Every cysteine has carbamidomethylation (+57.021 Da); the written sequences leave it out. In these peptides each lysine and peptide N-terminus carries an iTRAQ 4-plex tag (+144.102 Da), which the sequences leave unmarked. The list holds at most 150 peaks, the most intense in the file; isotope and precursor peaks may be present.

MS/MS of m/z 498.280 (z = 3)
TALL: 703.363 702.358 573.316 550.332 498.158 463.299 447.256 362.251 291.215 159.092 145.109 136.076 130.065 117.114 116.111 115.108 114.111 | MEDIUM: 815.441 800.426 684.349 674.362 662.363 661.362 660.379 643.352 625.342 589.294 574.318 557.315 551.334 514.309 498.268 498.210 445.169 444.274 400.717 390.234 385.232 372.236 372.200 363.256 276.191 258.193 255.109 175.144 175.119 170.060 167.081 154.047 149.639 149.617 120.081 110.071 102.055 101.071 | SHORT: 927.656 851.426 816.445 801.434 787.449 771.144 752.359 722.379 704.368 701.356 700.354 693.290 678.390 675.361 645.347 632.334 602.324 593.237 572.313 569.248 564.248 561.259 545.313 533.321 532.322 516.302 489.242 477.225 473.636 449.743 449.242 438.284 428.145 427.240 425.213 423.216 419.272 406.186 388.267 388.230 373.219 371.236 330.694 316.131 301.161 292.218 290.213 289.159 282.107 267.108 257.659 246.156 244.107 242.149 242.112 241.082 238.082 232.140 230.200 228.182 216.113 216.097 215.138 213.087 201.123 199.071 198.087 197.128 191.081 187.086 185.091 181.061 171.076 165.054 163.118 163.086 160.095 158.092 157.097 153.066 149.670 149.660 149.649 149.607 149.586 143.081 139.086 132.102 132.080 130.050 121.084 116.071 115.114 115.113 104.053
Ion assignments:
| m/z | ion |
|---|---|
| 101.071 | imm. Q |
| 102.055 | imm. E |
| 114.111 | reporter |
| 115.108 | reporter |
| 115.113 | reporter |
| 115.114 | reporter |
| 116.111 | reporter |
| 117.114 | reporter |
| 145.109 | cleaved tag |
| 159.092 | imm. W |
| 160.095 | imm. W iso1 |
| 198.087 | QS-H2O internal |
| 216.097 | QS internal |
| 230.200 | a1 |
| 242.149 | LQ internal |
| 258.193 | b1 |
| 291.215 | y1 |
| 292.218 | y1 iso1 |
| 316.131 | WE internal |
| 330.694 | y5-H2O^2+ |
| 362.251 | y2 |
| 363.256 | y2 iso1 |
| 444.274 | b2 |
| 445.169 | WEE internal |
| 463.299 | y3 |
| 532.322 | y4-H2O |
| 533.321 | y4-H2O iso1 |
| 550.332 | y4 |
| 551.334 | y4 iso1 |
| 573.316 | b3 |
| 574.318 | b3 iso1 |
| 660.379 | y5-H2O |
| 661.362 | y5-NH3 |
| 662.363 | y5-NH3 iso1 |
| 674.362 | a4 |
| 675.361 | a4 iso1 |
| 678.390 | y5 |
| 684.349 | b4-H2O |
| 702.358 | b4 |
| 703.363 | b4 iso1 |
| 704.368 | b4 iso2 |
| 787.449 | a5 |
| 815.441 | b5 |
| 816.445 | b5 iso1 |
Putative peptide: LWEELQSTAK, 0.99
Modified residues: only the fixed ones; Formula: C62[13C]6H109N15[15N]2O20; Monoisotopic mass: 1491.8177 Da; Matched intensity: 58%; Cleavages seen: 9 of 9; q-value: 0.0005; Organism: Mus musculus; Neutral mass: 1491.818 Da; Stretches of unproven order: none

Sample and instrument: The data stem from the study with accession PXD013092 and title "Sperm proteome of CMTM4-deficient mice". The sample analysed here came from Mus musculus. Sample details: material: sperm; itraq mix: Cmtm4 knockout and wild type. Proteolytic enzyme: trypsin. The data come from Q Exactive.